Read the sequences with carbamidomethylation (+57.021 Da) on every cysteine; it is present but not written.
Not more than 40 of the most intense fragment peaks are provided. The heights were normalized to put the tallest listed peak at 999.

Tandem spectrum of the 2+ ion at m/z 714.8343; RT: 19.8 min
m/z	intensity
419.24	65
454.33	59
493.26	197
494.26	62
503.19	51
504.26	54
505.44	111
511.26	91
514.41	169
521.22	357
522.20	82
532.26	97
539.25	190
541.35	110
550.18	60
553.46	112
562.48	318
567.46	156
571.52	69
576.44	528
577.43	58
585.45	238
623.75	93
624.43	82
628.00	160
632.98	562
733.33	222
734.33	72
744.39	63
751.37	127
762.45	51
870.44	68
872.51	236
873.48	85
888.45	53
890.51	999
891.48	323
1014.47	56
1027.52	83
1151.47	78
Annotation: y4+ 454.33 | y9-H2O++ 505.44 | a5+ 511.26 | y9++ 514.41 | b5-H2O+ 521.22 | b5+ 539.25 | y5+ 541.35 | b11++ 585.45 | b7-H2O+ 733.33 | b7+ 751.37 | b8-H2O+ 870.44 | y8-H2O+ 872.51 | b8+ 888.45 | y8+ 890.51 | y8+ isotope 891.48 | b10-H2O+ 1014.47 | y9+ 1027.52 | b11-H2O+ 1151.47
Ranking:
#1 ESGQHPDHSGHLK - 0.99
Precursor mass error: -0.1 ppm
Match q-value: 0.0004
Protein match: Transcriptional regulator (B9G79_08065, A0A1Z3N7W0)
Taxon: Bdellovibrio bacteriovorus

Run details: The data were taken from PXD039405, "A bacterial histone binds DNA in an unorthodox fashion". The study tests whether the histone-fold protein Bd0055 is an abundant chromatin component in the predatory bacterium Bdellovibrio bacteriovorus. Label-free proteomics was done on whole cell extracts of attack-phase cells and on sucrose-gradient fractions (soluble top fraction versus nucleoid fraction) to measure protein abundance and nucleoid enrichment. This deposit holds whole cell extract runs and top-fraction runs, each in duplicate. Experimental condition: organism: Bdellovibrio bacteriovorus; material: cells; extract: sucrose gradient top fraction (soluble cytosolic proteins); method: LTQ Orbitrap Velos, CID, 120 min stepped gradient. Proteins were proteolysed with trypsin. Fragmentation used: CID. MS2 resolution: low (0.5 m/z tolerance).